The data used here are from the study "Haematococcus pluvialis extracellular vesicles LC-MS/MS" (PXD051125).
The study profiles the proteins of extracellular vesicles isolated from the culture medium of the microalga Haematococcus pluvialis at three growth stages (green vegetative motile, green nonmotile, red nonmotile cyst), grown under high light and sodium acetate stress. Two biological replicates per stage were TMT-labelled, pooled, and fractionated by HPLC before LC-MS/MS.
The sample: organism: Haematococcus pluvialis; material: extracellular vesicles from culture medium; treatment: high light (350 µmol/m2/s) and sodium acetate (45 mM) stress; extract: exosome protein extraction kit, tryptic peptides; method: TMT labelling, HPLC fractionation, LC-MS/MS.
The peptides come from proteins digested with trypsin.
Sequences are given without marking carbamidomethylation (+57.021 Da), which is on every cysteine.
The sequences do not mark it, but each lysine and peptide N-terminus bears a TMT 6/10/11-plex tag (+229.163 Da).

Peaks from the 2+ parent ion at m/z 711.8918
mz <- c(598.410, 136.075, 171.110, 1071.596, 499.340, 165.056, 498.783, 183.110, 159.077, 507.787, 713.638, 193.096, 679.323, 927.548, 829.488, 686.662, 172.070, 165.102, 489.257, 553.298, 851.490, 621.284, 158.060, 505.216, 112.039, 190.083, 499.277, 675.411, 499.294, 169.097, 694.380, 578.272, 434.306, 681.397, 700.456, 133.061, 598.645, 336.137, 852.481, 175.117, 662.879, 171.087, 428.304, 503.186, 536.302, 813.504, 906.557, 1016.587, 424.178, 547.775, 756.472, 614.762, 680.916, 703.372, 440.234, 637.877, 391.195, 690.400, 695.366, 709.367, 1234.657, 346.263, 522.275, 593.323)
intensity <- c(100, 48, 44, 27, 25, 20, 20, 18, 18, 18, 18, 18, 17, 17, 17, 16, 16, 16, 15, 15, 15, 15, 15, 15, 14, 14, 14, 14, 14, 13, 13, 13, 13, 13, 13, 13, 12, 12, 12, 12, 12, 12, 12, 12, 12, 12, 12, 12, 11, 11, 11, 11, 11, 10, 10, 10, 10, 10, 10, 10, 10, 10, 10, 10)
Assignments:
mz,ion
499.340,b3
598.410,b4
756.472,b6
813.504,b7
927.548,b8
1071.596,b10
391.195,y4-H2O
703.372,prec-NH3^2
136.075,imm. Y
Rank 1: VAVVTGGNSGLGY - almost certain
Calculated monoisotopic mass: 1421.7717 Da | Neutral mass: 1421.769 Da | Termini: one end was not made by the enzyme